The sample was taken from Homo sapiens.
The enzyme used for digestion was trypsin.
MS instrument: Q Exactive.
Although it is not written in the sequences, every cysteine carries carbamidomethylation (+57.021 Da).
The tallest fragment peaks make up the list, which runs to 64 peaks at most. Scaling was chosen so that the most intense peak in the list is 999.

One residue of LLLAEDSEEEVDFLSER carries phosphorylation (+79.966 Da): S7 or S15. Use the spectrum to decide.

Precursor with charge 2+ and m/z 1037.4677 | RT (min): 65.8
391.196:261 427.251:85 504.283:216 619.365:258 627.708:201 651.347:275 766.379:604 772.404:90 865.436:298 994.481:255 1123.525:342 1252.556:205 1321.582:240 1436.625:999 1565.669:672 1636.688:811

It sits on S7: LLLAEDS[Phospho]EEEVDFLSER. Ion evidence (y6 at 766.379, y7 at 865.436 and y9 at 1123.525) fits S7, not S15.

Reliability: 99%
Explained peaks: 391.20 -> y3 | 504.28 -> y4 | 651.35 -> y5 | 766.38 -> y6 | 865.44 -> y7 | 994.48 -> y8 | 1123.53 -> y9 | 1252.56 -> y10 | 1321.58 -> y11-H3PO4 | 1436.63 -> y12-H3PO4 | 1565.67 -> y13-H3PO4 | 1636.69 -> y14-H3PO4